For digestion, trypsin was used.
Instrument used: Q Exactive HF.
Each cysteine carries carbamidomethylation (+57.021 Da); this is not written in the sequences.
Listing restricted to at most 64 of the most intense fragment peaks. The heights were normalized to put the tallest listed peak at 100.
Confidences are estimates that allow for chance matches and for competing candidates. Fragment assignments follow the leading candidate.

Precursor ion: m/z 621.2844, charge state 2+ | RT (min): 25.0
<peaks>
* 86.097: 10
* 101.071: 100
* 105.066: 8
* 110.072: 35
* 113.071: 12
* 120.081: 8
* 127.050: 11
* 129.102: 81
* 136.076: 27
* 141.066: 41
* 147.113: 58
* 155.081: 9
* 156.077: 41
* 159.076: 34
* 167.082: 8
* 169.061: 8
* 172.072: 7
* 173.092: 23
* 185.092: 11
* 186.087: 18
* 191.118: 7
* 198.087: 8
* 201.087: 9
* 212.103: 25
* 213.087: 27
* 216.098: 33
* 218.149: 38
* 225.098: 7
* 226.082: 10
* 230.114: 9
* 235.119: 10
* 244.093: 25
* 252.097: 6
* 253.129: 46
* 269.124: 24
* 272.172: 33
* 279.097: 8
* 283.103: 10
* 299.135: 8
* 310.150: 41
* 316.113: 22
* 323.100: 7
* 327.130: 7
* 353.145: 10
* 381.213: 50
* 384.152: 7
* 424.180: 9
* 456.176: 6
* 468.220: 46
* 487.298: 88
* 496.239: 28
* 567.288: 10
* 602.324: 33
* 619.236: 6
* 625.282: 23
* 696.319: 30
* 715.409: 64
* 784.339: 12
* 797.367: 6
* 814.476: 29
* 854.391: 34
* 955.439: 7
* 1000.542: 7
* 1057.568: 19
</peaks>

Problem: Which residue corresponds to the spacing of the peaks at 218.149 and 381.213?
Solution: Subtraction gives 163.064, which matches the residue mass of tyrosine (Y) (163.063).

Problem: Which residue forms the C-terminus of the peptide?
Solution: K (lysine).

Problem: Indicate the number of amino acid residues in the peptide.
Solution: It contains 12 residues.

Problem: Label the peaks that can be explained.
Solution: y1+ = 147.113, y2+ = 218.149, y3+ = 381.213, y4+ = 496.239, y5+ = 625.282, y6+ = 696.319, y7+ = 797.367, y8+ = 854.391, y9+ = 955.439, b2+ = 159.076, y1-H2O+ = 129.102, b2-H2O+ = 141.066, b3-H2O+ = 269.124, int. GTA-H2O = 212.103, int. GTA = 230.114, int. AED = 316.113, Imm-Q = 101.071, Imm-Y = 136.076

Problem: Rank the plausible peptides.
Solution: ASQTGTAEDYAK (0.99)

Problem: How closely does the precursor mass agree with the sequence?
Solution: The error is -2.3 ppm, given a calculated m/z of 621.2859.

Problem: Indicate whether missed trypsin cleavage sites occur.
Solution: No.